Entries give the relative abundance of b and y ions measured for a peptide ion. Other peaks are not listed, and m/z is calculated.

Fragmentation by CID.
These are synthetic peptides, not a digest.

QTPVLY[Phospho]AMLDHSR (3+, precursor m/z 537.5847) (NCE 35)
200.109|24 "y3++"
230.114|61 "b2"
257.622|24 "y4++"
262.151|37 "y2"
314.164|24 "y5++"
379.684|61 "y6++"
399.210|61 "y3"
415.203|61 "y7++"
514.237|158 "y4"
593.260|317 "y9++"
627.321|98 "y5"
642.794|37 "y10++"
691.320|999 "y11++"
718.818|24 "b12++"
741.844|24 "y12++"
758.361|24 "y6"

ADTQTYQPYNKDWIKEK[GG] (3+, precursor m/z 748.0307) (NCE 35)
261.156|20 "y1"
288.119|20 "b3"
390.198|20 "y2"
409.232|20 "y5++"
416.178|20 "b4"
517.225|60 "b5"
518.293|210 "y3"
530.793|60 "y7++"
587.814|70 "y8++"
631.377|290 "y4"
655.804|10 "b11++"
669.346|20 "y9++"
680.289|999 "b6"
713.318|70 "b12++"
717.872|879 "y10++"
781.902|150 "y11++"
806.357|100 "b13++"
808.347|90 "b7"
817.457|100 "y5"
863.433|460 "y12++"
905.400|50 "b8"
913.957|719 "y13++"
926.947|10 "b15++"
932.484|70 "y6"
977.987|170 "y14++"
991.468|50 "b16++"
1028.510|110 "y15++"
1060.579|20 "y7"
1068.463|10 "b9"
1425.628|20 "b12"

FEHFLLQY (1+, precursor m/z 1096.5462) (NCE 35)
414.177|70 "b3"
561.246|130 "b4"
674.330|420 "b5"
683.376|20 "y5"
787.414|909 "b6"
820.435|190 "y6"
915.472|999 "b7"

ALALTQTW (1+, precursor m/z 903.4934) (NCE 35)
306.145|30 "y2"
369.250|100 "b4"
434.203|110 "y3"
470.297|200 "b5"
535.251|240 "y4"
598.356|420 "b6"
648.335|90 "y5"
699.404|999 "b7"
719.372|150 "y6"
832.456|80 "y7"

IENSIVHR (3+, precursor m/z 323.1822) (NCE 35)
156.593|30 "y2++"
175.119|50 "y1"
206.127|60 "y3++"
243.134|240 "b2"
262.669|20 "y4++"
306.185|360 "y5++"
312.178|190 "y2"
363.206|979 "y6++"
411.246|430 "y3"
427.728|999 "y7++"
444.209|90 "b4"
524.330|60 "y4"
557.293|30 "b5"
611.362|20 "y5"